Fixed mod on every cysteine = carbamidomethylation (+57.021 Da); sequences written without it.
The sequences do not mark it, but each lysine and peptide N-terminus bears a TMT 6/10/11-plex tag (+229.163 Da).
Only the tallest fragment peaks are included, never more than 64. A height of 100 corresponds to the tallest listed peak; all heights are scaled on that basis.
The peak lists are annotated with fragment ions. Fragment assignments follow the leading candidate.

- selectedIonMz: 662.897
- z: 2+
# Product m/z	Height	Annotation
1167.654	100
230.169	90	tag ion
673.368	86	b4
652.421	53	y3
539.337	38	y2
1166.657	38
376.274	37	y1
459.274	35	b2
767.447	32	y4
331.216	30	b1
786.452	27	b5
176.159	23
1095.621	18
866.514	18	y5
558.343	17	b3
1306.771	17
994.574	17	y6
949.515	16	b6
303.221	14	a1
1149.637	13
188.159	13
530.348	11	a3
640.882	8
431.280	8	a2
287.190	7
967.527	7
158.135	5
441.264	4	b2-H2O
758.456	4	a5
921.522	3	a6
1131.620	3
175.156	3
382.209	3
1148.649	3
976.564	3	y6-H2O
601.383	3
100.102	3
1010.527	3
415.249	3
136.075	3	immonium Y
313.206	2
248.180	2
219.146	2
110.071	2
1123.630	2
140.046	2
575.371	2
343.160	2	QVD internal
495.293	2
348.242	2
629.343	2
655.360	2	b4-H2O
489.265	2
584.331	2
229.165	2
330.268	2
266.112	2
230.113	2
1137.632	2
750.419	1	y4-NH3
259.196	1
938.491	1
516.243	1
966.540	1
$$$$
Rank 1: TQVDIYK - firm
Modifications: only the fixed ones
Molecular formula: C55[13C]8H103N11[15N]2O17
Theoretical neutral mass: 1323.7804 Da
Protein match: Integrin beta (NEMVEDRAFT_v1g80868, A7RGD5)
Stretches of unproven order: none

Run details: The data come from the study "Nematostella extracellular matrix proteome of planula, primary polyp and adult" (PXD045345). The biological material was derived from Nematostella vectensis. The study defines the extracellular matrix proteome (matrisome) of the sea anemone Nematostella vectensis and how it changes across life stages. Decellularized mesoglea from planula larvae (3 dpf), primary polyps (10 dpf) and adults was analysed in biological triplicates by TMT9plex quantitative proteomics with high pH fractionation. The sample: material: decellularized mesoglea (extracellular matrix). Cleaved with trypsin. The data come from Q Exactive.